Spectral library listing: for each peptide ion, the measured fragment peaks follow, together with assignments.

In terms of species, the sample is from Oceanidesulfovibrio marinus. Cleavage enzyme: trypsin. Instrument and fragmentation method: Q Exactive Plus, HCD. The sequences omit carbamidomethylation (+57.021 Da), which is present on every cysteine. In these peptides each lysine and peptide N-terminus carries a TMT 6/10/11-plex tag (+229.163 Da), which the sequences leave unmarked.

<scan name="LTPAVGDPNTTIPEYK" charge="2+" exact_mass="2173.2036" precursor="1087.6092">
<x>120.842 120.848 120.898 120.903 120.954 120.966 120.971 175.119 176.159 220.587 220.599 230.170 272.171 272.190 301.206 315.259 343.254 376.275 396.187 400.275 400.311 414.291 416.307 440.213 444.301 489.359 509.271 539.338 541.260 584.394 600.370 612.391 675.439 683.465 711.459 713.455 764.432 765.434 768.481 788.522 859.557 865.961 878.518 883.508 916.482 930.593 966.489 979.566 1056.521 1065.596 1070.714 1078.603 1079.105 1094.599 1273.691 1278.675 1291.709 1296.699 1391.775 1409.783 1463.756 1635.873 1730.918 2017.083</x>
<int>4 2 4 2 2 12 7 2 3 2 2 29 4 3 3 8 30 29 2 7 3 10 5 6 55 8 2 20 3 2 14 14 18 5 20 17 2 100 4 7 2 5 7 71 2 2 2 5 4 6 2 7 11 2 2 3 44 6 4 14 7 2 9 4</int>
<ann>"" "" "" "" "" "" "" "" "" "" "" "intact tag" "" "" "" "a1" "b1" "y1" "" "" "" "" "a2" "int PAVGD" "b2" "" "" "y2" "" "a4" "" "b4" "" "a5" "b5" "" "" "y4" "b6" "" "" "y14^2" "y5" "b7" "y15^2" "" "" "y6" "" "" "" "prec-H2O^2" "prec-H2O^2 M+1" "b9" "y9-H2O" "" "y9" "b11" "b12-H2O" "b12" "y11" "b14" "y14" ""</ann>
</scan>
Match confidence: 99%

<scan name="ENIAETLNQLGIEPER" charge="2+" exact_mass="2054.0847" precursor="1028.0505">
<x>112.087 114.225 114.230 114.280 114.285 114.336 114.341 157.108 175.119 176.160 227.102 230.170 248.180 257.003 257.021 257.129 257.146 257.255 287.135 301.662 331.217 359.212 384.187 401.213 445.260 473.255 530.256 558.343 586.339 621.829 643.341 657.376 700.362 758.425 786.419 813.446 869.460 887.466 941.503 959.529 982.537 996.017 1000.554 1006.038 1019.048 1019.540 1026.296 1055.548 1114.590 1168.634 1242.650 1269.676 1355.732 1398.721 1412.767 1469.760 1525.851 1582.841 1654.882 1696.882 1825.926 1880.969 1896.961 1897.966</x>
<int>4 29 17 29 16 16 9 6 73 5 6 37 4 8 7 8 6 4 3 6 17 52 35 100 5 43 21 27 50 7 4 31 22 4 35 12 4 19 7 5 6 48 14 8 22 72 4 16 7 12 17 21 11 18 9 35 7 7 18 13 6 6 12 16</int>
<ann>"imm. R-NH3" "" "" "" "" "" "" "y1-H2O" "y1" "" "int EP" "intact tag" "" "" "" "" "" "" "y2-NH3" "" "a1" "b1" "y3-NH3" "y3" "a2" "b2" "y4" "a3" "b3" "" "y5" "b4" "y6" "a5" "b5" "y7" "b6-H2O" "b6" "y8" "" "b7-H2O" "" "b7" "" "prec-H2O^2" "prec-NH3^2" "" "y9" "b8" "y10" "b9" "y11" "b10" "y12" "b11" "y13" "b12" "y14" "b13" "y15" "" "b15" "" ""</ann>
</scan>
Match confidence: 99%

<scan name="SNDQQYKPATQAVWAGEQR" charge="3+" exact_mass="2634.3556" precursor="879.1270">
<x>159.092 175.119 219.774 219.787 219.857 219.871 219.941 219.955 220.771 220.784 230.170 286.151 301.670 303.177 317.202 431.245 472.214 489.242 546.271 560.279 647.861 657.336 661.359 661.858 674.329 731.910 745.904 746.345 747.360 777.442 796.428 802.389 835.963 845.425 846.451 846.874 847.977 860.453 864.450 873.121 873.455 895.974 916.462 917.494 945.510 965.453 982.481 1036.548 1037.040 1038.546 1044.520 1045.550 1074.070 1074.562 1103.078 1145.574 1160.089 1166.601 1167.105 1203.604 1230.604 1239.122 1313.659 1322.712</x>
<int>4 23 5 4 7 6 5 5 4 12 38 8 3 58 6 4 4 7 59 8 13 4 4 100 6 4 14 12 3 5 10 8 12 7 3 4 4 9 9 15 40 17 8 8 24 7 3 3 6 9 6 29 6 9 5 9 6 4 13 7 5 23 46 4</int>
<ann>"imm. W" "y1" "" "" "" "" "" "" "" "" "intact tag" "y2-NH3" "" "y2" "b1" "b2" "y4-NH3" "y4" "b3" "y5" "" "y12^2" "" "b7^2" "b4" "" "b9^2" "" "" "int QQYK" "b10^2" "b5" "y13^2" "y7" "" "" "" "b11^2" "" "prec-H2O^3" "prec-NH3^3" "b12^2" "y8" "y14^2" "b13^2" "b6" "" "y16-H2O^2" "y16-NH3^2" "b14^2" "y9" "y16^2" "b15^2" "b15^2 M+1" "" "y10" "y18^2" "" "b17^2" "" "" "" "y12" "b7"</ann>
</scan>
Match confidence: 99%

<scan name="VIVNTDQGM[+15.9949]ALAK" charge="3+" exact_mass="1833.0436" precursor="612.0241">
<x>101.071 110.071 136.076 149.045 167.055 175.119 186.087 205.064 221.084 223.080 230.170 239.095 241.091 248.180 276.100 285.009 286.009 287.006 299.061 301.058 315.259 316.095 329.238 343.253 355.069 357.067 373.077 375.077 376.275 403.729 414.327 417.034 420.992 442.322 447.312 471.348 499.343 519.794 520.288 528.797 541.390 560.396 584.432 631.433 655.432 756.482 771.492 871.507 999.566 1056.587</x>
<int>1 2 1 1 3 2 1 2 3 1 7 7 3 1 2 3 1 2 5 4 4 1 2 10 18 30 1 2 9 1 1 3 2 12 17 1 100 2 2 9 4 8 47 6 3 1 1 4 2 1</int>
<ann>"imm. Q" "" "" "" "" "" "" "" "" "" "intact tag" "" "" "" "" "" "" "" "" "" "" "" "b1" "" "" "" "" "" "y1" "" "a2" "" "" "b2" "y2" "" "" "" "" "" "b3" "y3" "" "y4" "b4" "b5" "y6-CH4SO" "b6" "b7" "b8"</ann>
</scan>
Match confidence: 99%

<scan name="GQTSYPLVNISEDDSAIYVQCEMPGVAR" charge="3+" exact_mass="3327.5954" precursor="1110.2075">
<x>136.076 175.119 183.149 200.139 211.144 214.118 217.081 228.134 235.144 246.156 254.150 272.070 277.154 290.081 297.155 310.211 345.224 391.197 401.110 402.245 415.249 418.138 424.254 429.124 432.226 447.134 482.271 488.768 499.298 515.233 516.156 516.297 534.166 537.338 538.302 569.183 587.193 595.324 603.329 605.203 630.338 651.866 674.262 695.380 738.398 748.383 759.380 766.392 814.322 919.410 976.529 983.464 1029.460 1030.449 1047.471 1075.598 1078.056 1146.538 1189.641 1302.725 1309.602 1389.756 1422.686 1493.727</x>
<int>6 16 3 4 4 4 3 9 4 33 3 3 4 3 4 3 3 3 3 5 4 6 12 4 11 7 4 8 100 3 5 5 3 3 14 3 6 9 14 3 23 21 5 3 8 6 9 70 3 23 23 3 4 5 28 43 5 26 18 19 36 4 11 4</int>
<ann>"imm. Y" "y1" "int PL-CO" "int NI-CO" "int PL" "int VN" "int SE" "int NI" "" "y2" "int PGV" "int CE-H2O" "int IY" "int CE" "" "int PLV" "y3" "int YVQ" "" "y4" "b2" "int QCE" "int PLVN" "" "" "int SEDD" "y5-NH3" "" "y5" "y9-H2O^2" "" "b3" "" "int PLVNI" "" "" "" "" "b4" "" "y6" "" "" "" "a5" "b5-H2O" "y7" "b5" "" "y8" "b7" "" "y9-H2O" "y9-NH3" "y9" "b8" "" "y10" "b9" "b10" "y11" "b11" "y12" "y13"</ann>
</scan>
Match confidence: 99%